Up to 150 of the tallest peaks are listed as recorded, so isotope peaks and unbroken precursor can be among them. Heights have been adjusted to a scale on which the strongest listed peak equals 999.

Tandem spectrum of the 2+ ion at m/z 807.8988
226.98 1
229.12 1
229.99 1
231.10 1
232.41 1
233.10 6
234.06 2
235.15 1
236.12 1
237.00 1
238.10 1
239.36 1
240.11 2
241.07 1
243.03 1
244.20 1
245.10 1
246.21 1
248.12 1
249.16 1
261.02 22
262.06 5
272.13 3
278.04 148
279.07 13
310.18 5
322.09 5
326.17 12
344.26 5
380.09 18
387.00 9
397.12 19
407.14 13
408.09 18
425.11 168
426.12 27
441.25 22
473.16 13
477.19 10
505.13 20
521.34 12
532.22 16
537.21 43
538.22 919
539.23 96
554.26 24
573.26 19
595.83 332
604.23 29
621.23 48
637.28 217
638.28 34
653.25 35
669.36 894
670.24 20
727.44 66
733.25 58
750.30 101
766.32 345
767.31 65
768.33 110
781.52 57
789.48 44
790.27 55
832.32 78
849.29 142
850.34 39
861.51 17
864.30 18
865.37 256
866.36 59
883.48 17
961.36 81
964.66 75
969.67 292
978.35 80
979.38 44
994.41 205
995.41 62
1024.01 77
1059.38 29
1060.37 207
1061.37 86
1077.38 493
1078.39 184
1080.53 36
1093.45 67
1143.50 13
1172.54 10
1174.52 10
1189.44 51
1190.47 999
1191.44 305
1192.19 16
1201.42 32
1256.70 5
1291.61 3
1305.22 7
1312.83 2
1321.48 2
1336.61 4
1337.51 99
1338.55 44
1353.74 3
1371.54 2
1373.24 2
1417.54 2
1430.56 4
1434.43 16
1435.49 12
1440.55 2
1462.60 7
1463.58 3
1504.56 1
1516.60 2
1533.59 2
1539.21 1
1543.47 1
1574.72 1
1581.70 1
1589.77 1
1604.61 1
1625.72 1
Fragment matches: 441.25 -> y3, 538.22 -> y4, 637.28 -> y5, 766.32 -> y6, 865.37 -> y7, 994.41 -> y8, 1093.45 -> y9, 1190.47 -> y10, 595.83 -> y10++, 1337.51 -> y11, 669.36 -> y11++, 278.04 -> b2, 425.11 -> b3, 621.23 -> b5, 750.30 -> b6, 849.29 -> b7, 978.35 -> b8, 1077.38 -> b9, 261.02 -> b2-NH3, 604.23 -> b5-NH3, 733.25 -> b6-NH3, 832.32 -> b7-NH3, 961.36 -> b8-NH3, 1059.38 -> b9-H2O, 1060.37 -> b9-NH3, 426.12 -> b3 iso1, 539.23 -> y4 iso1, 638.28 -> y5 iso1, 767.31 -> y6 iso1, 850.34 -> b7 iso1, 866.36 -> y7 iso1, 979.38 -> b8 iso1, 995.41 -> y8 iso1, 1061.37 -> b9-NH3 iso1, 1078.39 -> b9 iso1, 1191.44 -> y10 iso1, 1338.55 -> y11 iso1
Proposed peptides:
1. YNFPVEVEVPMER(+6) 0.99
PTMs: a heavy SILAC label on R13
Error: -1.5 ppm
From protein: DNA-dependent protein kinase catalytic subunit (PRKDC, P78527)
Residues: 1988-2000
Order not fixed by the main ion series: Y1-N2, M11-R13

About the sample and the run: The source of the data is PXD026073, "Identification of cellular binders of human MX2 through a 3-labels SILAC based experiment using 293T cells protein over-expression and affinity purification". Sampled organism(s): Homo sapiens. Protease used: trypsin. The measurements were made on LTQ Orbitrap Velos. The fragment scans are low resolution (about ±0.5 m/z).